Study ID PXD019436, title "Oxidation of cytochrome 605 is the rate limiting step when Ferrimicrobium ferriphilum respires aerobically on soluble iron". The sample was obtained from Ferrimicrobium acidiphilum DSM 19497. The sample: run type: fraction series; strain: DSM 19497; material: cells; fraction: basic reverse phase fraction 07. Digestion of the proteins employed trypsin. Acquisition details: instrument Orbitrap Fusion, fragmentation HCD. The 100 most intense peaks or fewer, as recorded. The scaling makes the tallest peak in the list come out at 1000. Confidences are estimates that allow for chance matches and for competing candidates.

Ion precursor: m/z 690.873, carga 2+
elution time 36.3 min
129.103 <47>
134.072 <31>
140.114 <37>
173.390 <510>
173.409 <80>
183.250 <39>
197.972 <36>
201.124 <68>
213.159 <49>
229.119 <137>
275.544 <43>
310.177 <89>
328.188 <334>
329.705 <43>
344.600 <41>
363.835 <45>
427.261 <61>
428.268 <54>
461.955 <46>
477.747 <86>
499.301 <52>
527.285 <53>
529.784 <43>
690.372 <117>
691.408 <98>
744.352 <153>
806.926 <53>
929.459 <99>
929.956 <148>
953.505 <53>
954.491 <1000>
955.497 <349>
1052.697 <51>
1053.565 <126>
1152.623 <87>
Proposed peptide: Q[+0.9840]VVVPLPDLDER
Confidence in the match: 80%
Annotated peaks:
201.12 a2
229.12 b2
310.18 b3-H2O
328.19 b3
427.26 b4
477.75 y8^2
527.29 y9^2
744.35 y6
954.49 y8
955.50 y8 isotope
1053.57 y9
1152.62 y10